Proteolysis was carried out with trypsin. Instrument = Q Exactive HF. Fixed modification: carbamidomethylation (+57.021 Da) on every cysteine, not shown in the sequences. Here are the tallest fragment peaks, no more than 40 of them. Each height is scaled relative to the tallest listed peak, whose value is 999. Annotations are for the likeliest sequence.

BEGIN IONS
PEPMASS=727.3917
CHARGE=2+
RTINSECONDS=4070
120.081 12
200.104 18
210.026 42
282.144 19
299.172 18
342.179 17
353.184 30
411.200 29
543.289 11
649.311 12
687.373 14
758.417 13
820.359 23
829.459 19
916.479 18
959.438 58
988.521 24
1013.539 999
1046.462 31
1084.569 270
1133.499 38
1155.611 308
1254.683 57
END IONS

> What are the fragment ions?
687.37 [y7], 758.42 [y8 +A], 829.46 [y9 +A], 916.48 [y10 +S], 1013.54 [y11 +P], 1084.57 [y12 +A], 1155.61 [y13 +A], 1254.68 [y14 +V], 200.10 [b2 +QA], 299.17 [b3 +V], 282.14 [b3-NH3], 353.18 [b4-NH3]

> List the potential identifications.
QAVAAPSAAAAAIEGR, 99%

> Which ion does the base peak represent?
m/z 1013.539 corresponds to y11, i.e. the last 11 residues (PSAAAAAIEGR), charge 1+.

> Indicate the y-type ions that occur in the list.
y7, y8, y9, y10, y11, y12, y13 and y14.

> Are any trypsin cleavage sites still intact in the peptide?
The peptide contains none.

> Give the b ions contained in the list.
b2 and b3.